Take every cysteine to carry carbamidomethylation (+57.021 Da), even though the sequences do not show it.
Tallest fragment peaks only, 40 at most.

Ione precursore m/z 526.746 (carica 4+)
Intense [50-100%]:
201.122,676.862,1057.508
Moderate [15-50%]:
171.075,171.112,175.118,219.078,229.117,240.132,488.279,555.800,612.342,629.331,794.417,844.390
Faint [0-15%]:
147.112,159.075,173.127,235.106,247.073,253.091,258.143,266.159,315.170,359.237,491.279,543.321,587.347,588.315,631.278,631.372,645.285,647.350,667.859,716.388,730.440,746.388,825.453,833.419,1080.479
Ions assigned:
m/z 175.118: y1
m/z 359.237: y3
m/z 488.279: y4
m/z 587.347: y5
m/z 716.388: y6
m/z 1057.508: y9
m/z 844.390: y14++
m/z 645.285: y16+++
m/z 171.112: b2
m/z 258.143: a3
Proposed sequence: AVDMSYDHKPEDEVELAR
Probability: 90%
Modifications: none | Explained intensity: 25% | Backbone bonds with an ion: 8 of 17 | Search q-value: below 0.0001 | Protein match: Protein phosphatase 1G (PPM1G, A0A671YMP4) | Neutral mass: 2102.955 Da

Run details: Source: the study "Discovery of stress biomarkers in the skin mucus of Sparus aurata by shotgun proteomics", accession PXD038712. Derived from Sparus aurata. Recorded for this sample: material: skin mucus; treatment: hypoxia. The digestion used trypsin. Mass spectrometer: Q Exactive.